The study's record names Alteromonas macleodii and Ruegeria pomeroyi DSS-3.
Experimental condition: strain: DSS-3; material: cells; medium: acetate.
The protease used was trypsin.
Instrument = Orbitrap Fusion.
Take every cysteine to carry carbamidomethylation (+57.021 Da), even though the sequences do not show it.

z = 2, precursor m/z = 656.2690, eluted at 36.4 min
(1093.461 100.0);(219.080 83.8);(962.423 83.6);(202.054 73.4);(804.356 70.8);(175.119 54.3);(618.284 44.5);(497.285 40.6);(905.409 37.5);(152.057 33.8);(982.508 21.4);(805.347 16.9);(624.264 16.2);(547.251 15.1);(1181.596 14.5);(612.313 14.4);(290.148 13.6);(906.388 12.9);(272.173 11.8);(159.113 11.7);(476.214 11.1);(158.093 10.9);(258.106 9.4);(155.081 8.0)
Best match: AM(ox)MGTGEAAGEDR
Certainty: 0.99
Other possibilities: none in contention
Mods: oxidation on M2
Calculated monoisotopic mass: 1310.5231 Da
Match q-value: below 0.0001
Species: Ruegeria pomeroyi
Measured neutral mass: 1310.523 Da
Residues whose order the peaks leave open: A1-M2, G6-E7, G10-E11
Peak assignments: 1093.461 y(11)+, 219.080 b(2)+, 962.423 y(10)+, 804.356 y(8)+, 175.119 y(1)+, 618.284 y(6)+, 905.409 y(9)+, 547.251 y(5)+, 290.148 y(2)+, 476.214 y(4)+, 158.093 y(1)-NH3+, 155.081 b(2)-CH4SO+
Looks chimeric with: KAQELQDGPAPR, 2+, precursor 655.35. Ions: 272.173 y(2)+, 497.285 y(5)+, 612.313 y(6)+, 982.508 y(9)+, 1181.596 y(11)+